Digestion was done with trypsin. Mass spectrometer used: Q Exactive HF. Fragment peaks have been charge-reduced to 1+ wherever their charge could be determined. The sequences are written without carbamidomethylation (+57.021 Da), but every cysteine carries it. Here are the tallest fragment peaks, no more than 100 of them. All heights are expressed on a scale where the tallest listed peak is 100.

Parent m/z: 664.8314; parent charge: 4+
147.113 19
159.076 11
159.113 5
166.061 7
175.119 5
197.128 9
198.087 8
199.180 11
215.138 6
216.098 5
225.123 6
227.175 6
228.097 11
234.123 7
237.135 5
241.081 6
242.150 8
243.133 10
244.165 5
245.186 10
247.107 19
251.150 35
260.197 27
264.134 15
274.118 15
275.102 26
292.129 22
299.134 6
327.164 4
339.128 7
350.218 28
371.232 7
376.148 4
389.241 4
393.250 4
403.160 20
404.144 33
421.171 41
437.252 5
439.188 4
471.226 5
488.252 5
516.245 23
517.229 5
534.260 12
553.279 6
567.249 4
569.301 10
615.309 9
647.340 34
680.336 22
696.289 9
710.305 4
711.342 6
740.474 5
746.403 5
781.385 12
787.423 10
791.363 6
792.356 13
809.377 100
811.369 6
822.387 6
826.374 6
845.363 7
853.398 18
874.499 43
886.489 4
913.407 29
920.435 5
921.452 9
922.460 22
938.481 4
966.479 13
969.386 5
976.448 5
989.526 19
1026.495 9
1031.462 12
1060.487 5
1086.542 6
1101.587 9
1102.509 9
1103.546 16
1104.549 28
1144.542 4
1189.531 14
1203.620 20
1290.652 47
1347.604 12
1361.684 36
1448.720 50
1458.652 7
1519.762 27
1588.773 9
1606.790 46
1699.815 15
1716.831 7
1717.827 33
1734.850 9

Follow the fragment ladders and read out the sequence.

The precursor ion (m/z 664.8314, charge 4+) has a neutral mass of 2655.296 Da.

Take water plus a proton (19.018) as the start and read the y series from the C-terminus:
y1 147.113: +128.095 = K
y2 260.197: +113.084 = L/I
y3 389.241: +129.044 = E
y(n) 874.499: +485.258 = an unassigned stretch
y(n) 989.526: +115.027 = D
y(n) 1104.549: +115.023 = D
y(n) 1203.620: +99.071 = V
y(n) 1290.652: +87.032 = S
y(n) 1361.684: +71.032 = A
y(n) 1448.720: +87.036 = S
y(n) 1519.762: +71.042 = A
y(n) 1606.790: +87.028 = S
y(n) 1734.850: +128.060 = Q
Intact peptide (MH+) less the final y ion: 921.45 = an unassigned stretch

Start at 1.007 (a proton) and follow the b series from the N-terminus:
b2 251.150: +250.143 = maybe H + L/I; order not shown
b3 350.218: +99.068 = V
b4 437.252: +87.034 = S
b6 680.336: +243.084 = maybe D + Q, or E + N, or G + W; order not shown
b7 809.377: +129.041 = E
b8 922.460: +113.083 = L/I

These singly charged ions give only part of the sequence: (250.143 Da)VS(243.084 Da)ELQSASASVDD(485.258 Da)ELK. L is written for L/I.

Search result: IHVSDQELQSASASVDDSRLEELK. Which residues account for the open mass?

250.143 = IH (calculated 250.143)
243.084 = DQ (calculated 243.086)
485.258 = SRLE (calculated 485.260)
The peptide's calculated mass is 2655.299 Da.

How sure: 99%
Assignments:
m/z 147.113: y1
m/z 159.076: internal SA
m/z 198.087: internal QS-18
m/z 215.138: internal EL-28
m/z 216.098: internal QS
m/z 225.123: internal EL-18
m/z 237.135: internal HV
m/z 242.150: internal LQ
m/z 243.133: internal EL
m/z 251.150: b2
m/z 260.197: y2
m/z 350.218: b3
m/z 371.232: y3-18
m/z 389.241: y3
m/z 437.252: b4
m/z 680.336: b6
m/z 781.385: a7
m/z 791.363: b7-18
m/z 792.356: b7-17
m/z 809.377: b7
m/z 874.499: y7
m/z 922.460: b8
m/z 989.526: y8
m/z 1086.542: y9-18
m/z 1104.549: y9
m/z 1203.620: y10
m/z 1290.652: y11
m/z 1361.684: y12
m/z 1448.720: y13
m/z 1519.762: y14
m/z 1588.773: y15-18
m/z 1606.790: y15
m/z 1716.831: y16-18
m/z 1717.827: y16-17
m/z 1734.850: y16